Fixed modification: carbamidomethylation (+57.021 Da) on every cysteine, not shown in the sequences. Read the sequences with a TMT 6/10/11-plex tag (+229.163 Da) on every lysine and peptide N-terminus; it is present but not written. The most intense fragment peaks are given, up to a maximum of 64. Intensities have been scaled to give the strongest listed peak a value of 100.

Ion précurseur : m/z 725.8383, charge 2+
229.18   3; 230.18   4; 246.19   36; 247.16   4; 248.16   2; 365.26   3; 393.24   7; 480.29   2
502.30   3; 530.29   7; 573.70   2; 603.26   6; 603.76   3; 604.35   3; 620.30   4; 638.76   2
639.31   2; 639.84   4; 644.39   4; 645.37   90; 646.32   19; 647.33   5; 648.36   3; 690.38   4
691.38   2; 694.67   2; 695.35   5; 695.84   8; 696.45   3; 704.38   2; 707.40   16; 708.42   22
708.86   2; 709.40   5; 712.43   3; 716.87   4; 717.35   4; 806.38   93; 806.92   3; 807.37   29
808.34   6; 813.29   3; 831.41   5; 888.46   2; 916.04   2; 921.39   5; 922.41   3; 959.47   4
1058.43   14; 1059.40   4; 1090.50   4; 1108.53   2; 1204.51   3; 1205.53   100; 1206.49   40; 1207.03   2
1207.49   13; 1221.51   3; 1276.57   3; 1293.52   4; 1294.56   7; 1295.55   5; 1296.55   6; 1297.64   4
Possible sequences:
* YHDWGAMDAR - confident
Explained intensity: 67%
Protein's organism: Bos taurus
Measured neutral mass: 1449.662 Da
Order not shown by the fragments: none
Peak assignments: y2 at 246.19; y6 at 620.30; y7 at 806.38; y8 at 921.39; y9 at 1058.43; b1 at 393.24; b2 at 530.29; b3 at 645.37; b4 at 831.41; b5 at 888.46; b6 at 959.47; b7 at 1090.50; b8 at 1205.53; b9 at 1276.57; y2-NH3 at 229.18; a1 at 365.26; a2 at 502.30; precursor-H2O²⁺ at 716.87; b3+i at 646.32; y8+i at 922.41; y9+i at 1059.40; b8+i at 1206.49

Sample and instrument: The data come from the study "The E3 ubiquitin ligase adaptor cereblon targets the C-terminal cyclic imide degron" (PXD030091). The study's record names Homo sapiens and Bos taurus. Enzyme: trypsin. Precursors were fragmented using CID; instrument: Orbitrap Fusion Lumos. Low-resolution MS/MS; allow 0.5 m/z on fragment masses.